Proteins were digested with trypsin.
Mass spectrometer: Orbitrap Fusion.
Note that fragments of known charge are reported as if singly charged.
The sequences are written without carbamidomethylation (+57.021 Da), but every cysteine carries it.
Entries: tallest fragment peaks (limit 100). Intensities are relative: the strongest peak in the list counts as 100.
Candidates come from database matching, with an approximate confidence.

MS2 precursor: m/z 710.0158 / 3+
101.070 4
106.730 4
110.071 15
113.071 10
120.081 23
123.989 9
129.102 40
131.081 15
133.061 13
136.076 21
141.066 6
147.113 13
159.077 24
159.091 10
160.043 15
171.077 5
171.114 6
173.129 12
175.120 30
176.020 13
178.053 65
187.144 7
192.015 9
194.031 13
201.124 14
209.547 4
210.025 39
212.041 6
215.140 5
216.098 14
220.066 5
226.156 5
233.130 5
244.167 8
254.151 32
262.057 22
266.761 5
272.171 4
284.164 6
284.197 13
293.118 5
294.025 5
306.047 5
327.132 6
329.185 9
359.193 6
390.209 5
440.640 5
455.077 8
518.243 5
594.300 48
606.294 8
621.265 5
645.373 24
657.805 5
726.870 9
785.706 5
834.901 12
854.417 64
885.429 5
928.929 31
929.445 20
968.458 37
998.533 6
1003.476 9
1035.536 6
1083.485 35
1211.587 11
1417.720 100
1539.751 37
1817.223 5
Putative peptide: GTLSTESGALKDNPYGFNTR
Estimated confidence: secure
Chemical formula: C91H142N26O33; Monoisotopic mass: 2127.0233 Da; Error: +1.1 ppm; Matched intensity: 45%; Measured neutral mass: 2127.026 Da; Stretches of unproven order: G1-T2, L3-S4, G8-L10, P14-Y15, G16-F17, N18-T19
Peaks accounted for: [(854.417, "y7"), (594.300, "y5"), (968.458, "y8"), (1539.751, "y14"), (1083.485, "y9"), (254.151, "b3-H2O"), (175.120, "y1"), (159.077, "b2"), (120.081, "immonium F"), (136.076, "immonium Y"), (131.081, "a2"), (216.098, "NT internal"), (201.124, "LS internal"), (834.901, "y15^2+"), (173.129, "LS-CO internal"), (1211.587, "y10"), (329.185, "SGAL internal"), (726.870, "y13^2+"), (606.294, "y10^2+"), (244.167, "a3"), (187.144, "TL-CO internal"), (141.066, "b2-H2O"), (327.132, "DNP internal"), (359.193, "b4"), (390.209, "y3"), (885.429, "y16^2+"), (215.140, "TL internal")]